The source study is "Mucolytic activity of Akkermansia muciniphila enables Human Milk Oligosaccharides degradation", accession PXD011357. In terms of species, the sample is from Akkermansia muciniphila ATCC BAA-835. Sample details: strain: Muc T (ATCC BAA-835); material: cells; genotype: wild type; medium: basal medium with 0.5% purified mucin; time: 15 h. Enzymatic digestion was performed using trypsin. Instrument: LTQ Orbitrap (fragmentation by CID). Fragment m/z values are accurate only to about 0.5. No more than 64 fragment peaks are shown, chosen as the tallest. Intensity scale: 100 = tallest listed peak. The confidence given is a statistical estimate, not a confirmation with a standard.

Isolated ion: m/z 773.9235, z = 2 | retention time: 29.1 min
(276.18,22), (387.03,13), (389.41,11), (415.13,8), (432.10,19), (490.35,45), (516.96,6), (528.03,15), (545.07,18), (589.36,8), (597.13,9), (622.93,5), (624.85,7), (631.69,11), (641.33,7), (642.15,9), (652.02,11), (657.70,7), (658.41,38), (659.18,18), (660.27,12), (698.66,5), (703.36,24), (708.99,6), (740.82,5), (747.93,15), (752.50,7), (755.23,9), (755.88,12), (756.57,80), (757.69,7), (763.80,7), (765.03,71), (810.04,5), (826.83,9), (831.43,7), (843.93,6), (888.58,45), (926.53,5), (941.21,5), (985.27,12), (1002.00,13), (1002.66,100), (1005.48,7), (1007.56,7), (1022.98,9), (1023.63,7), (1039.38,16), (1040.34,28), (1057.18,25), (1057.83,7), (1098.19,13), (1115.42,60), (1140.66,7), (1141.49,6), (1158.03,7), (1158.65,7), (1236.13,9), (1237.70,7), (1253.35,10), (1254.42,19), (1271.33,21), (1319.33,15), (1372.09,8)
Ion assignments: y2 276.18; y4 490.35; y5 589.36; y6 703.36; y7 831.43; y8 888.58; y9 1002.66; y10 1115.42; y11^2 631.69; y12 1319.33; b4 432.10; b5 545.07; b10 1057.18; b11 1158.65; b12 1271.33; b4-NH3 415.13; b5-NH3 528.03; b6-H2O 641.33; b6-NH3 642.15; b9-NH3 941.21; b10-H2O 1039.38; b10-NH3 1040.34; b12-NH3 1254.42; prec-H2O^2 765.03
Peptide call: LNGFINGQNVTITR, probability 99%
Molecular formula: C67H111N21O21
Error: +3.9 ppm
Matched intensity: 58%
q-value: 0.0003
Source protein: Type I restriction enzyme endonuclease subunit (Amuc_1913, B2UNL0)
Residues: 79-92
Taxon: Akkermansia muciniphila
Precursor neutral mass: 1545.832 Da
Order taken from the database: L1-N2, T13-R14